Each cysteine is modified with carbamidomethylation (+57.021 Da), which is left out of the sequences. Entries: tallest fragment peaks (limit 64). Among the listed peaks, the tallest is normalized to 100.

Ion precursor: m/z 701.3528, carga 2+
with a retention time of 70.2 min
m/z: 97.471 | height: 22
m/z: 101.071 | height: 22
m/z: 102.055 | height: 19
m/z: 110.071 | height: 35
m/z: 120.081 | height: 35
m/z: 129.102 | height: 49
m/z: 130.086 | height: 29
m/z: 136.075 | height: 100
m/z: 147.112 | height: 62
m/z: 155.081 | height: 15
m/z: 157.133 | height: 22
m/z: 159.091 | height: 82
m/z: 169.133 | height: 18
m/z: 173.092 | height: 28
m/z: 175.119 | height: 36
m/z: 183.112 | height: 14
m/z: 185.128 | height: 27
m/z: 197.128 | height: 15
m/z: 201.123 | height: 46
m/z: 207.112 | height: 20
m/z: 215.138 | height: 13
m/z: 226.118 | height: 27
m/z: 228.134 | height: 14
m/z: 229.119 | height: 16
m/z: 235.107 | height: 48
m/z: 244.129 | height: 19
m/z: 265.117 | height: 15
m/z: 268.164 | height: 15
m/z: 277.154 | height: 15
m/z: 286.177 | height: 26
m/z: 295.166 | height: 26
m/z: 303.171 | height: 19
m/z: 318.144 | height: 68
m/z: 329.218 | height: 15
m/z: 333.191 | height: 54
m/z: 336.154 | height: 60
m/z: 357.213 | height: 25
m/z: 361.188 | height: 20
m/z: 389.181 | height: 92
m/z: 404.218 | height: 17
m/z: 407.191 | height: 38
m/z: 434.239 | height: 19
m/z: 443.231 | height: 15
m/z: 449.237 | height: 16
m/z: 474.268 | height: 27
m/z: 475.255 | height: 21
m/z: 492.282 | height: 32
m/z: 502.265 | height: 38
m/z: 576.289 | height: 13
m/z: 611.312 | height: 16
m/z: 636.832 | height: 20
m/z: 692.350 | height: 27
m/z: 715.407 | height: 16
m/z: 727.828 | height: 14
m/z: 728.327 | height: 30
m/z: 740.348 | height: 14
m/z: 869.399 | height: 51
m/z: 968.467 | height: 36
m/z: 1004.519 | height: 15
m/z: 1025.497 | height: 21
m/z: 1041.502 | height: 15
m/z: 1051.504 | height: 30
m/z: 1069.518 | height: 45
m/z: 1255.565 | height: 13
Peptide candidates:
1) ELRPN[+0.9840]EEVTWK - 95%
Mods: deamidation on N5 | Elemental formula: C62H96N16O21 | Intensity explained: 30% | Cleavages seen: 7 of 10 | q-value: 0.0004 | Source protein: NADH dehydrogenase [ubiquinone] 1 beta subcomplex subunit 1 (Ndufb1, P0DN34) | Position in protein: 47-57 | Protein's organism: Mus musculus | Precursor neutral mass: 1400.691 Da
Peak assignments: 147.11 (y1), 333.19 (y2), 434.24 (y3), 636.83 (y10^2), 611.31 (b5), 740.35 (b6), 869.40 (b7), 968.47 (b8), 1069.52 (b9), 129.10 (y1-H2O), 130.09 (y1-NH3), 1051.50 (b9-H2O), 102.06 (a1), 215.14 (a2), 692.35 (precursor-H2O^2), 159.09 (W immonium)

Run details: In terms of species, the sample is from Mus musculus. The sample: genotype: wild type. For digestion, trypsin was used. For these measurements the instrument was Q Exactive Plus and fragmentation was done by HCD.